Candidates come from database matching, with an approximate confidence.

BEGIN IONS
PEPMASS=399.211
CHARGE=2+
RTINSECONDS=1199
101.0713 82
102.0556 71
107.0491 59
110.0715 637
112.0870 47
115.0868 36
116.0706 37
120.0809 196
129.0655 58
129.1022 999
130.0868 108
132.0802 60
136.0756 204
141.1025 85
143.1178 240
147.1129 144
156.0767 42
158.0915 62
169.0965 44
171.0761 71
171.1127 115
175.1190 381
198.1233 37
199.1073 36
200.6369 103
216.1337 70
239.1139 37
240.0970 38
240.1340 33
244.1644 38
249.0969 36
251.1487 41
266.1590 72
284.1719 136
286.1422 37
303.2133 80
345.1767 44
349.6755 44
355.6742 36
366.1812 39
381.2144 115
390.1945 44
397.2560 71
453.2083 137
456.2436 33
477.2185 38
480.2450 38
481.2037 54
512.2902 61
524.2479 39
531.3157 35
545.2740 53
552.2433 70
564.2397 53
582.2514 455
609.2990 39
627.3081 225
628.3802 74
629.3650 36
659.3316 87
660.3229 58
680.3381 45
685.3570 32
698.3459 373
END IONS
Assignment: VADDLHK, 99%
Modifications: none; Chemical formula: C34H56N10O12; Theoretical neutral mass: 796.4079 Da; Intensity explained: 49%; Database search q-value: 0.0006; Observed mass: 796.407 Da
Ions assigned: y1 at 147.1129, y2 at 284.1719, y3 at 397.2560, y4 at 512.2902, y5 at 627.3081, y6 at 698.3459, y6^2 at 349.6755, b2 at 171.1127, b3 at 286.1422, y1-H2O at 129.1022, y1-NH3 at 130.0868, y2-H2O at 266.1590, y5-H2O at 609.2990, y6-H2O at 680.3381, a2 at 143.1178, internal DDLH at 481.2037, immonium H at 110.0715

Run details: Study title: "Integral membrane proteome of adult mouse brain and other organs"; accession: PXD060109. Sample species: Mus musculus. Experimental condition: genotype: wild type; material: lung; extract: integral membrane fraction (carbonate-extracted); time: adult. Proteolytic enzyme: trypsin.